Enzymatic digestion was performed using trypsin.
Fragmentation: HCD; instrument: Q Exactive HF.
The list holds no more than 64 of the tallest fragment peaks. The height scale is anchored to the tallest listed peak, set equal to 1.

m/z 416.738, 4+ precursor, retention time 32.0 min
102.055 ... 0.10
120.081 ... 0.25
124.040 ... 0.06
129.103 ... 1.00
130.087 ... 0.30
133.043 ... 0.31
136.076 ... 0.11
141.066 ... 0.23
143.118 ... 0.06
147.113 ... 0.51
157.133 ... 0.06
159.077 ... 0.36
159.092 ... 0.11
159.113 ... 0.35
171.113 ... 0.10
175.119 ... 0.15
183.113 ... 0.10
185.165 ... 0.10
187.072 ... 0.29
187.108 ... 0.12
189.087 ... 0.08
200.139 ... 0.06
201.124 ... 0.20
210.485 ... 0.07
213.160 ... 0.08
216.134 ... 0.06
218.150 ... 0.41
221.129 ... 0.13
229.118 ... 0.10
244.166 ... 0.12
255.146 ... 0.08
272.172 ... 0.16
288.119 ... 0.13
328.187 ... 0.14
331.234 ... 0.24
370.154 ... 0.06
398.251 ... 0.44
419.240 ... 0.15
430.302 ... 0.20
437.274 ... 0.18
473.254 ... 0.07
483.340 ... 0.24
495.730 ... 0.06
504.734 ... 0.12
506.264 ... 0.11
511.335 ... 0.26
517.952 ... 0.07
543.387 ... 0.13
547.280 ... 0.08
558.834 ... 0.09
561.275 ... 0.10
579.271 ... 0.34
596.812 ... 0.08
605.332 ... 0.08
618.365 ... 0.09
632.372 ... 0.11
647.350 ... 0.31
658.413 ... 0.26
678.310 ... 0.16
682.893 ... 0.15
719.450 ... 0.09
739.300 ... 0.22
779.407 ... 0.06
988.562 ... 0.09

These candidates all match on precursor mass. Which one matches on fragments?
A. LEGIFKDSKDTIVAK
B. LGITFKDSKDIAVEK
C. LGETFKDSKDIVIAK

The peptide is LGETFKDSKDIVIAK (C). Number of matched b and y ions: 5 for A, 2 for B and 13 for C.

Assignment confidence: high
Marked peaks: 102.06 -> Imm-E; 120.08 -> Imm-F; 129.10 -> y1-H2O; 130.09 -> y1-NH3; 143.12 -> a2; 147.11 -> y1; 171.11 -> b2; 200.14 -> y2-H2O; 201.12 -> y2-NH3; 218.15 -> y2; 288.12 -> internal GET; 328.19 -> internal DIV; 331.23 -> y3; 430.30 -> y4; 437.27 -> y8 2+; 506.26 -> internal ETFK; 543.39 -> y5; 558.83 -> y10 2+; 561.28 -> b10 2+; 632.37 -> y11 2+; 658.41 -> y6; 682.89 -> y12 2+; 988.56 -> y9